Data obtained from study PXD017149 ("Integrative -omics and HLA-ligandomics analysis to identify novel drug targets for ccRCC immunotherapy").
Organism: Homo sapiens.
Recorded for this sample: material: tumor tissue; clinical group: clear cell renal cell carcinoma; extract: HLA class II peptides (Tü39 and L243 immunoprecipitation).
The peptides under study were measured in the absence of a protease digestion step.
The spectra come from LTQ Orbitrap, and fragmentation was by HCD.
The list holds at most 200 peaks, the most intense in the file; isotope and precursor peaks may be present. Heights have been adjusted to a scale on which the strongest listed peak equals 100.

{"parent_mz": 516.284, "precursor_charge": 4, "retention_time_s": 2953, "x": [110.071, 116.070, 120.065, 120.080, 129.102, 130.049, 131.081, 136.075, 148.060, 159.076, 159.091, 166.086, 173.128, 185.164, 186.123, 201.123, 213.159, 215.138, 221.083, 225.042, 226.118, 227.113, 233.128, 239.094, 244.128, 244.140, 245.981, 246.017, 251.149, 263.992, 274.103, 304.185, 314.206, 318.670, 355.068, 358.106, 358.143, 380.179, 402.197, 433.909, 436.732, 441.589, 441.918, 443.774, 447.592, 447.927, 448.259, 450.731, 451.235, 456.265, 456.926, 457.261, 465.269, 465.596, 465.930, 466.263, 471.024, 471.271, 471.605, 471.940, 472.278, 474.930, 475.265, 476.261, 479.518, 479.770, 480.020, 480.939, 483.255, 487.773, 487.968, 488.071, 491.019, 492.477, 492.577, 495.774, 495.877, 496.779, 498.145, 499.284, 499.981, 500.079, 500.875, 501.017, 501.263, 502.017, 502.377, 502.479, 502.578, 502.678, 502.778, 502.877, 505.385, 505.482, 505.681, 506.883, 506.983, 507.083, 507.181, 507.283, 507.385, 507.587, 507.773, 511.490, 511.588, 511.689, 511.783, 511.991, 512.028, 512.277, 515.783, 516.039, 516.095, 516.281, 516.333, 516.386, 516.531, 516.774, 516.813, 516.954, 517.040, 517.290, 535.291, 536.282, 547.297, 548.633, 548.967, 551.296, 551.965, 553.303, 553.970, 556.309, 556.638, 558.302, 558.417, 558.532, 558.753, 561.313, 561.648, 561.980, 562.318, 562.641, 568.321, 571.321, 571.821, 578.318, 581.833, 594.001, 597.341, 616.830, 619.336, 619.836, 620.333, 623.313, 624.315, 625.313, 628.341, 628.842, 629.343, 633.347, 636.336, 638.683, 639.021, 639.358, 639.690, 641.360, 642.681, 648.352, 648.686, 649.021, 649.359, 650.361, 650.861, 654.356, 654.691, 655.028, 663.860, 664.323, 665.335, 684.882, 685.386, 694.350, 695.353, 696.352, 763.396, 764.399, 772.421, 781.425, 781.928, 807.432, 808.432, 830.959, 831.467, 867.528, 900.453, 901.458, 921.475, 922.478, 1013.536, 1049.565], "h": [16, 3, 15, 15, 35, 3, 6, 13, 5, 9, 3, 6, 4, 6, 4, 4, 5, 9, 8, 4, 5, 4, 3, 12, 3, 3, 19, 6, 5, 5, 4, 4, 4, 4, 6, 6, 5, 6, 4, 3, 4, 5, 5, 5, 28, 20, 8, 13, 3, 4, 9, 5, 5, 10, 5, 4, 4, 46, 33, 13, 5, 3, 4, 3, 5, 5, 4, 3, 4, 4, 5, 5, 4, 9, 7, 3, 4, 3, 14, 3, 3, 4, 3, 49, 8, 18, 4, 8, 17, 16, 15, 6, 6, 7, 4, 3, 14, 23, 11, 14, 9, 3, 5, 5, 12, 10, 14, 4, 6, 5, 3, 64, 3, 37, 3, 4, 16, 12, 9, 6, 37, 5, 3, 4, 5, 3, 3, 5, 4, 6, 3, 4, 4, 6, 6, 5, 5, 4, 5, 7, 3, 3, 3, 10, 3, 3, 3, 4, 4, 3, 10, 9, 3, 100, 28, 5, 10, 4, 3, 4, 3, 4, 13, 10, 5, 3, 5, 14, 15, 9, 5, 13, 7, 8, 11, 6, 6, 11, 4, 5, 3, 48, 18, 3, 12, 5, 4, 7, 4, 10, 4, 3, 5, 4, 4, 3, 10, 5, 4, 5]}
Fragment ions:
120.065	y1 +T
380.179	y3 +PY
536.282	y4 +R
623.313	y5 +S
694.350	y6 +A
807.432	y7 +L
921.475	y8 +N
1049.565	y9 +K
581.833	y10 2+ +L
650.361	y11 2+ +H
433.909	y11 3+
781.425	y13 2+ +YV
830.959	y14 2+ +V
654.356	y17 3+ +GDK
491.019	y17 4+
159.076	b2 +TG
274.103	b3 +D
402.197	b4 +K
501.263	b5 +V
664.323	b6 +Y
763.396	b7 +V
900.453	b8 +H
450.731	b8 2+
1013.536	b9 +L
571.321	b10 2+ +K
628.341	b11 2+ +N
684.882	b12 2+ +L
456.926	b12 3+
594.001	b16 3+
648.352	b17 3+ +Y
641.360	y11-H2O 2+
772.421	y13-H2O 2+
483.255	b5-H2O
619.336	b11-H2O 2+
131.081	a2
636.336	a6
511.783	parent-H2O 4+
516.281	parent 4+
110.071	immonium H
136.075	immonium Y
451.235	b8 2+ isotope
457.261	b12 3+ isotope
516.531	parent 4+ isotope
571.821	b10 2+ isotope
619.836	b11-H2O 2+ isotope
620.333	b11-H2O 2+ 2nd isotope
624.315	y5 isotope
625.313	y5 2nd isotope
628.842	b11 2+ isotope
629.343	b11 2+ 2nd isotope
648.686	b17 3+ isotope
649.021	b17 3+ 2nd isotope
649.359	b17 3+ 3rd isotope
650.861	y11 2+ isotope
654.691	y17 3+ isotope
655.028	y17 3+ 2nd isotope
685.386	b12 2+ isotope
695.353	y6 isotope
696.352	y6 2nd isotope
764.399	b7 isotope
781.928	y13 2+ isotope
808.432	y7 isotope
831.467	y14 2+ isotope
901.458	b8 isotope
922.478	y8 isotope
ID: TGDKVYVHLKNLASRPYT - near certain, 99%
Calculated monoisotopic mass: 2061.1007 Da; Matched intensity: 38%; Cleavages seen: 17 of 17; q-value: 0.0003; From protein: Ceruloplasmin (CP, P00450); Location: 101-118; Species: Homo sapiens; Stretches of unproven order: none